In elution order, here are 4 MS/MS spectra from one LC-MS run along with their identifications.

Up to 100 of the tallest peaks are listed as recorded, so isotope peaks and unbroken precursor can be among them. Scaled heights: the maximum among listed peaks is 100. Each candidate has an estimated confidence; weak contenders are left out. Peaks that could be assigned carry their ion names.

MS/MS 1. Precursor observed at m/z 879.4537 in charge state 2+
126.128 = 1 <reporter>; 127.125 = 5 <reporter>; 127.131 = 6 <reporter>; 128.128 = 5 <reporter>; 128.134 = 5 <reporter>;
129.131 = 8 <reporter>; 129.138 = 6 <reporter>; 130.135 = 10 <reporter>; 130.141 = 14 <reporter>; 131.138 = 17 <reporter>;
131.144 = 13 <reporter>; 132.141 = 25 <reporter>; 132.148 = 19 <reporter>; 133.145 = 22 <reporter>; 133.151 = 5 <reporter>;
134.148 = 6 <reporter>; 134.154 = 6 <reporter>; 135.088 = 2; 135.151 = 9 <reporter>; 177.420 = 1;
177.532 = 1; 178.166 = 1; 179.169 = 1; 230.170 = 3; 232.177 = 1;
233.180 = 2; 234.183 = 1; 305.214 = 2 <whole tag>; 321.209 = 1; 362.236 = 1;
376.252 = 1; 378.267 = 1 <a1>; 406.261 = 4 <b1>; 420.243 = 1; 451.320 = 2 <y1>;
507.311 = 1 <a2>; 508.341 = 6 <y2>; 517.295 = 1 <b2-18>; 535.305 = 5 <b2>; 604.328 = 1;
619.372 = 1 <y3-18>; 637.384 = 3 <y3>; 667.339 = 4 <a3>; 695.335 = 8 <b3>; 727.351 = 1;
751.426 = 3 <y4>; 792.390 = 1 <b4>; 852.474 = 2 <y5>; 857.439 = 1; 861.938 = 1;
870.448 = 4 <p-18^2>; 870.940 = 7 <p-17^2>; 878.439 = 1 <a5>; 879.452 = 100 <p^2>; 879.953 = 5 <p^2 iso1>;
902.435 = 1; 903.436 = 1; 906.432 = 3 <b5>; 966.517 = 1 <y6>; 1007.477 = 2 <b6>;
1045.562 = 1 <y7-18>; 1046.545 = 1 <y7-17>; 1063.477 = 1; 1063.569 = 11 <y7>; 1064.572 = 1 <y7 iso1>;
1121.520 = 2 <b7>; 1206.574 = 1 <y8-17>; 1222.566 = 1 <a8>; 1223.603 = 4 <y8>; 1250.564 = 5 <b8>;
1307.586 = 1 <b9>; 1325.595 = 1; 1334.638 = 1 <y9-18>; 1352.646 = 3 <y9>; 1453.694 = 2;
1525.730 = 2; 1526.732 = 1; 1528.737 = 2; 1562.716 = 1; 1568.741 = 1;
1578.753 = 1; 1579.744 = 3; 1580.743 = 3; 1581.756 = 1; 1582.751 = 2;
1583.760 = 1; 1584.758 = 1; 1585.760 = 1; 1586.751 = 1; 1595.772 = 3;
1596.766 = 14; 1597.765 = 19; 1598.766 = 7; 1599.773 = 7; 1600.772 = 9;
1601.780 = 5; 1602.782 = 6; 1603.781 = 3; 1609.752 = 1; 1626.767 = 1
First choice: [TMTpro]-TEC[Carbamidomethyl]PNTNEGK[TMTpro]
Est. probability: 99%
Alternatives: none found
Taxon: Mus musculus

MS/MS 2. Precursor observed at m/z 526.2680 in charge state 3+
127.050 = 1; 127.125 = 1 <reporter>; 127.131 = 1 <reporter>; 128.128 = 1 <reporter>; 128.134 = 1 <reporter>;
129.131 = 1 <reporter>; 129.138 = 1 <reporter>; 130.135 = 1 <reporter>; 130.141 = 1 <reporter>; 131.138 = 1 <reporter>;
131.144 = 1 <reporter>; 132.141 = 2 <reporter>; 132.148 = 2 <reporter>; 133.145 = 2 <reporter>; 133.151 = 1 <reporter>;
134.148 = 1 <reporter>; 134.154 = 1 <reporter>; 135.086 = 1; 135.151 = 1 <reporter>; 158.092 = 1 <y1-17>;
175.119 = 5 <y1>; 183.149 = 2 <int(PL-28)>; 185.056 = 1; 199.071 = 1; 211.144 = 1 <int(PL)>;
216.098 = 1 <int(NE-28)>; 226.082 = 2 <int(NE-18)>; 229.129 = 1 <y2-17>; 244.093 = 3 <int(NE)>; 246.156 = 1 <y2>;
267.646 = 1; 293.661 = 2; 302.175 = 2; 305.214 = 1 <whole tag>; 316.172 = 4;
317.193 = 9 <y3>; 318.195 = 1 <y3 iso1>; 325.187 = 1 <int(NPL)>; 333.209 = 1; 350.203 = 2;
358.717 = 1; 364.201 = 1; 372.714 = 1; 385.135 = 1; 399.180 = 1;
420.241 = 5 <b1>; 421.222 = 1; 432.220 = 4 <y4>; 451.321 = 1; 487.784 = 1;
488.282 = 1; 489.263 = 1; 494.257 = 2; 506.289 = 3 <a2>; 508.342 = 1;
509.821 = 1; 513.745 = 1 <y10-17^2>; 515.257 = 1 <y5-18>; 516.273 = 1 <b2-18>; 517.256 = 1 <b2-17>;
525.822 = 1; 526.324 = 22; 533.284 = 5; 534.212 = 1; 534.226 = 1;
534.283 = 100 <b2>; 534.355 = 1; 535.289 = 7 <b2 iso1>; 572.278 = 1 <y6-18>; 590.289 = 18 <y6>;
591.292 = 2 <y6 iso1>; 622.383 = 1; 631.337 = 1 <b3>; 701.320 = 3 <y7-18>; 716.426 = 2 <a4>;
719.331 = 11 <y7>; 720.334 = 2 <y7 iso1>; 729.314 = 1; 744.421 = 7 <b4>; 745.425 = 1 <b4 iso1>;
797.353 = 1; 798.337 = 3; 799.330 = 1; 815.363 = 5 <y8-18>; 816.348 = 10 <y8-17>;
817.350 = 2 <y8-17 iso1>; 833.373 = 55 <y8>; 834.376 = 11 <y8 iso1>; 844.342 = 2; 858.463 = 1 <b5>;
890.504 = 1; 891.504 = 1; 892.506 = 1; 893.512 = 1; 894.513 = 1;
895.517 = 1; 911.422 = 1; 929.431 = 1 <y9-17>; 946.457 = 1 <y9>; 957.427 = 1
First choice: [TMTpro]-DNPLNEGTDAAR
Est. probability: 99%
Alternatives: none found
Taxon: Mus musculus

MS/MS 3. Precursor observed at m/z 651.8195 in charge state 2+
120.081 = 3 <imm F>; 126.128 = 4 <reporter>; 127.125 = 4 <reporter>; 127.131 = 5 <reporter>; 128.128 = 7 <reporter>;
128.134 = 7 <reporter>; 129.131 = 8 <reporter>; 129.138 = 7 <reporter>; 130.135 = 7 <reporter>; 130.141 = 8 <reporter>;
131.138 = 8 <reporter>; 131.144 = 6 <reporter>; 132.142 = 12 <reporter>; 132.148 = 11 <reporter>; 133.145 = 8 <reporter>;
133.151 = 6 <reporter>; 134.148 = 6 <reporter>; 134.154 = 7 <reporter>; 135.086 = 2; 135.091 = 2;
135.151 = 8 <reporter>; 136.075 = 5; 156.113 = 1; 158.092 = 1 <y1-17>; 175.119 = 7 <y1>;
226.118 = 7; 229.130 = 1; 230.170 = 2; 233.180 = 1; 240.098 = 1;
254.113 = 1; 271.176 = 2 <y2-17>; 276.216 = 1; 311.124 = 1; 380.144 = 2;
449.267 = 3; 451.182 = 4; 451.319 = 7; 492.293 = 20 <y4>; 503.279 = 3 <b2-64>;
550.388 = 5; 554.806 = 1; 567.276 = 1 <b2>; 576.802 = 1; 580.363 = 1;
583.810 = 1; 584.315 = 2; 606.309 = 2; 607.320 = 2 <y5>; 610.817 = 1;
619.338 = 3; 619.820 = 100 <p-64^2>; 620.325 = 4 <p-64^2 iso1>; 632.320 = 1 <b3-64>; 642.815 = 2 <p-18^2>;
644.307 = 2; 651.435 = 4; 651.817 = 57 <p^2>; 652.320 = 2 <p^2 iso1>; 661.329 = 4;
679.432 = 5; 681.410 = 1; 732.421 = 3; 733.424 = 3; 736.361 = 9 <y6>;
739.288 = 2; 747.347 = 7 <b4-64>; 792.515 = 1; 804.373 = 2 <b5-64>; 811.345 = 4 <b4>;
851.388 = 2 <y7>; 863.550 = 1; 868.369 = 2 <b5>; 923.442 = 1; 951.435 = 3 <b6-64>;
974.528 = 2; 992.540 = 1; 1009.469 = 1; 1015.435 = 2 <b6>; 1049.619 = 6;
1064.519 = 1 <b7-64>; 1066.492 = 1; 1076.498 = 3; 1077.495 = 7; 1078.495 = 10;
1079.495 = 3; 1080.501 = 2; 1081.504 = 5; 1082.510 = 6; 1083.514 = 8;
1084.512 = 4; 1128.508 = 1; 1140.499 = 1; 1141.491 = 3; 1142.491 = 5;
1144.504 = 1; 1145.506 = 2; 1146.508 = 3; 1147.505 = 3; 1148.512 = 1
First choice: [TMTpro]-M[Oxidation]DEDGFLR
Est. probability: 99%
Alternatives: none found

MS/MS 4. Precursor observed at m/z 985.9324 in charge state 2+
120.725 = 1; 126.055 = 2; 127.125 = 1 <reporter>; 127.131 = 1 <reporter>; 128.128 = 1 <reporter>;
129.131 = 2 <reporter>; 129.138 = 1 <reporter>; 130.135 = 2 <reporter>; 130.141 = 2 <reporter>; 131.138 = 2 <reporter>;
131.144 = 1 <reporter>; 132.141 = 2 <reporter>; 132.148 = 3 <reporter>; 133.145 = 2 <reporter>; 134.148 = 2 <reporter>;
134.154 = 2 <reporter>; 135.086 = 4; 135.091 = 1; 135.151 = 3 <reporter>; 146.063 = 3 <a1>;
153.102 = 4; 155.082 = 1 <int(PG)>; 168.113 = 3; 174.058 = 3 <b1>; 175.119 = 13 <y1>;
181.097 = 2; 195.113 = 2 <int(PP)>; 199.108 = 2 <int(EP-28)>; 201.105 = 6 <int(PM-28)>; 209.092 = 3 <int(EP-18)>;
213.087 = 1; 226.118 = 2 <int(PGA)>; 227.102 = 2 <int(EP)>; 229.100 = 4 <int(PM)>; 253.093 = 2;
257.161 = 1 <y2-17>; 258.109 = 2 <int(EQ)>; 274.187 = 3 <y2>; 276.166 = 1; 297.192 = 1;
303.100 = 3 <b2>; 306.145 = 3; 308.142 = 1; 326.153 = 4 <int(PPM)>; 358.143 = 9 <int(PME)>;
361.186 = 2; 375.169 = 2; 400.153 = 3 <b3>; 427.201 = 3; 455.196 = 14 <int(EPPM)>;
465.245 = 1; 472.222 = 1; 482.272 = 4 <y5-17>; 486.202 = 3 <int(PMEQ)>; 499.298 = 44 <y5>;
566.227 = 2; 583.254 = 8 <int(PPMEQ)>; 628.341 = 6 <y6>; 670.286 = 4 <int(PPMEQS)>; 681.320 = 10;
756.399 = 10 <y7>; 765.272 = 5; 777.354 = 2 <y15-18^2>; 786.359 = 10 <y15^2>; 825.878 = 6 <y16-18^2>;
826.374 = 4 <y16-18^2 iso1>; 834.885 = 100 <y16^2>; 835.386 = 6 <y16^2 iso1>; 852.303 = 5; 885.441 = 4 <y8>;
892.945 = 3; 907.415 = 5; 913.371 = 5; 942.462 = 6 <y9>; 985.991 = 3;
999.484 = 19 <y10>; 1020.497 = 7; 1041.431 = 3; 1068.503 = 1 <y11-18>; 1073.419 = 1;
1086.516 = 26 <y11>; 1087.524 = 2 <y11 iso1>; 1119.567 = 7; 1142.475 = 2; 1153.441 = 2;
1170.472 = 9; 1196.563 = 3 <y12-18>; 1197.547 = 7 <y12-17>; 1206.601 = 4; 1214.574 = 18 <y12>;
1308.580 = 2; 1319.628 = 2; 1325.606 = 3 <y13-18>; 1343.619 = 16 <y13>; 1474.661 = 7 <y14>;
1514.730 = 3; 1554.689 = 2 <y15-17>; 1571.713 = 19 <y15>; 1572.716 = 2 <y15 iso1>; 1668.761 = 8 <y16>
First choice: [Acetyl]-MEPPMEQSGGEQEPGAVR
Est. probability: 99%
Alternatives: none found
Taxon: Mus musculus

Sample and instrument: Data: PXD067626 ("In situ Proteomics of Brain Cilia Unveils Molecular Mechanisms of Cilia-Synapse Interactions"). Origin (species): Mus musculus. Sample conditions: extract: streptavidin-enriched biotinylated proteins; fraction: fraction 1. Proteins were proteolysed with trypsin. Spectra were acquired by HCD fragmentation.